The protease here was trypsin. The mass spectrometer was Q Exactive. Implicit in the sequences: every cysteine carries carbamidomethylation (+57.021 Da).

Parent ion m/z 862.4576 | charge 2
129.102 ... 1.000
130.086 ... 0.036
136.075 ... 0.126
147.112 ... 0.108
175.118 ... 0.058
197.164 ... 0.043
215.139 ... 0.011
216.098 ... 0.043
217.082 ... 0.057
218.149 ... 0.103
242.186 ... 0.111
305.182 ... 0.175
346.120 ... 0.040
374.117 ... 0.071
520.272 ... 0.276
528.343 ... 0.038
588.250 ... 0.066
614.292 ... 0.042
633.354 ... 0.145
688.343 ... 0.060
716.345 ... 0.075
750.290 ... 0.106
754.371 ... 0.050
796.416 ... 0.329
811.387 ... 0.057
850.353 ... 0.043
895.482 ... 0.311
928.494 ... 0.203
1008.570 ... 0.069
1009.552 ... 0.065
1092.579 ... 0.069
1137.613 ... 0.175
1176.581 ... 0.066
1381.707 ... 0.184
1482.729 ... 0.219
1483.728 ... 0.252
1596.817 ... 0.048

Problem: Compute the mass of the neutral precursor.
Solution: M = (m/z − 1.00728) × 2 = 1722.901 Da.

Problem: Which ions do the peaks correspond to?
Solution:
- 147.112: y1 +K
- 218.149: y2 +A
- 305.182: y3 +S
- 520.272: y5 +SQ
- 633.354: y6 +I
- 796.416: y7 +Y
- 895.482: y8 +V
- 1008.570: y9 +I
- 1137.613: y10 +E
- 1482.729: y13 +TDE
- 242.186: b2 +KL
- 716.345: b6
- 928.494: b8 +IV
- 129.102: y1-H2O
- 130.086: y1-NH3
- 215.139: LT internal
- 216.098: SQ internal
- 217.082: TD internal
- 374.117: DEE internal
- 136.075: imm Y
- 1483.728: y13 13C

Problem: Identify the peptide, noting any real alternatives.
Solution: KLTDEEIVYISQSAK
Chance of being right: 99%
Runners-up: none close

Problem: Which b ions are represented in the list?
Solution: b2, b6 and b8.

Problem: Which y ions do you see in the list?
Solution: y1, y2, y3, y5, y6, y7, y8, y9, y10 and y13.